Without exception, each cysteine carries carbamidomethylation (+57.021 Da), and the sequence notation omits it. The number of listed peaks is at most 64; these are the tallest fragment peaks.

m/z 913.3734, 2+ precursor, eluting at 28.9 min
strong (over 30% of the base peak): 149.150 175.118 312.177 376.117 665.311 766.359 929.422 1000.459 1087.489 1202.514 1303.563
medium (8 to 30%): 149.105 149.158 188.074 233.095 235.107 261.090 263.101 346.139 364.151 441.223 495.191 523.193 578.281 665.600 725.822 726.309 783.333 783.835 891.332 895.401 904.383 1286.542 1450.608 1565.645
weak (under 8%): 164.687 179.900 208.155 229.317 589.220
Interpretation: MEDFTDSAYTSHEHR
Match confidence: high, 99%
Mods: none | Monoisotopic mass: 1824.7373 Da | Error: -2.8 ppm | Intensity explained: 76% | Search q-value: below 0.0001 | Species: Homo sapiens | Precursor neutral mass: 1824.732 Da | Residues whose order the peaks leave open: M1-E2
Fragment matches: 175.118 is y1, 312.177 is y2, 441.223 is y3, 578.281 is y4, 665.311 is y5, 766.359 is y6, 929.422 is y7, 1000.459 is y8, 1087.489 is y9, 1202.514 is y10, 1303.563 is y11, 725.822 is y12 2+, 783.333 is y13 2+, 261.090 is b2, 376.117 is b3, 1286.542 is y11-NH3, 233.095 is a2, 235.107 is int. AY, 263.101 is int. DF, 346.139 is int. DFT-H2O, 364.151 is int. DFT, 783.835 is y13 2+ isotope

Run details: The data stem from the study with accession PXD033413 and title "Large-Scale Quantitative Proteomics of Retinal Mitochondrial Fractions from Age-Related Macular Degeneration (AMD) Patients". The sample was sourced from Homo sapiens. Sample details: material: retinal pigment epithelium, organelle-enriched fraction; clinical group: early AMD (Minnesota Grading System stage 2). Protein digestion was performed with trypsin. Recorded on Orbitrap Fusion Lumos.